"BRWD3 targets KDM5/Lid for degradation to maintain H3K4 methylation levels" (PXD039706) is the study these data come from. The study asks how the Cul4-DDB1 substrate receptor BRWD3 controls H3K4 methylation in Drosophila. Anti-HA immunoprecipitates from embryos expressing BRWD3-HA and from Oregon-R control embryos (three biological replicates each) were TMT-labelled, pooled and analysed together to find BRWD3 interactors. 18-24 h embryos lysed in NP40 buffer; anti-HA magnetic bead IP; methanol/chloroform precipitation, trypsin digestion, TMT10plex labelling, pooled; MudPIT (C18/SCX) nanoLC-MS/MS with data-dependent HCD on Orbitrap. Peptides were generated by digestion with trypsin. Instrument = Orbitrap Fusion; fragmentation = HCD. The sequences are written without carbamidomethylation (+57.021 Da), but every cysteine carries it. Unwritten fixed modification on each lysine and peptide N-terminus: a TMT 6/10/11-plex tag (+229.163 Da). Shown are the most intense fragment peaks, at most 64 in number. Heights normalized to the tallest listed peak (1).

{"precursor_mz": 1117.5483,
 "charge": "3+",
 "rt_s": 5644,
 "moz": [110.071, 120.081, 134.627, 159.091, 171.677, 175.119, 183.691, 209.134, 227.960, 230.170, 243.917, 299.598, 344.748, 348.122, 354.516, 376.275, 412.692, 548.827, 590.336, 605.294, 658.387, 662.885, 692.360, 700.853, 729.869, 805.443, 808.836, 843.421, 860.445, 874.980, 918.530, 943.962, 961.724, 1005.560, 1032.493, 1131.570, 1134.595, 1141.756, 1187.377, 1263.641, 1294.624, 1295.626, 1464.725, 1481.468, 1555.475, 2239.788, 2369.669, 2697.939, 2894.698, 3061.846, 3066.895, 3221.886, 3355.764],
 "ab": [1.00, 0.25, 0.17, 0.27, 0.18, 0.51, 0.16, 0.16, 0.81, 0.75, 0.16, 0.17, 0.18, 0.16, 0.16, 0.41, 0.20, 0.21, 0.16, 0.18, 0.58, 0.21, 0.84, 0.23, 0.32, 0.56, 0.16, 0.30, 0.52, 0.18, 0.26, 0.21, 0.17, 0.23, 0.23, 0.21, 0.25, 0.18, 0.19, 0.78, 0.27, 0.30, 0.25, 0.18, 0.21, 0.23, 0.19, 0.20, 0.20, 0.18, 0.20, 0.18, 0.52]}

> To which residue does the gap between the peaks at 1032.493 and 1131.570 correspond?
Difference 99.077, in line with valine (V) (residue mass 99.068).

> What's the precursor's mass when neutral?
Evaluating 3 × (m/z − 1.00728) gives 3349.623 Da.

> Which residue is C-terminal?
Arginine (R)

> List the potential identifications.
FWEIISEEHGIDSNGIYVGDSDLQLER (prob. 0.99)

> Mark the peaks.
175.119 is y1+, 658.387 is y5+, 860.445 is y7+, 1032.493 is y9+, 1131.570 is y10+, 1294.624 is y11+, 1464.725 is y13+, 692.360 is b3+, 805.443 is b4+, 918.530 is b5+, 1005.560 is b6+, 1134.595 is b7+, 1263.641 is b8+, 700.853 is b9++, 843.421 is b12++, 943.962 is b14++, 110.071 is immonium H, 120.081 is immonium F, 159.091 is immonium W, 230.170 is tag ion, 1295.626 is y11+ M+1

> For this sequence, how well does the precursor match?
From the calculated m/z, 1117.5508, an error of -2.2 ppm follows.

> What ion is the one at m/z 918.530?
That's b5+ at m/z 918.530, in other words the first 5 residues (FWEII), charge 1+.

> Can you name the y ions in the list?
y1, y5, y7, y9, y10, y11 and y13.

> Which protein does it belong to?
Tubulin beta-3 chain (betaTub60D, P08841), residues 20 to 46.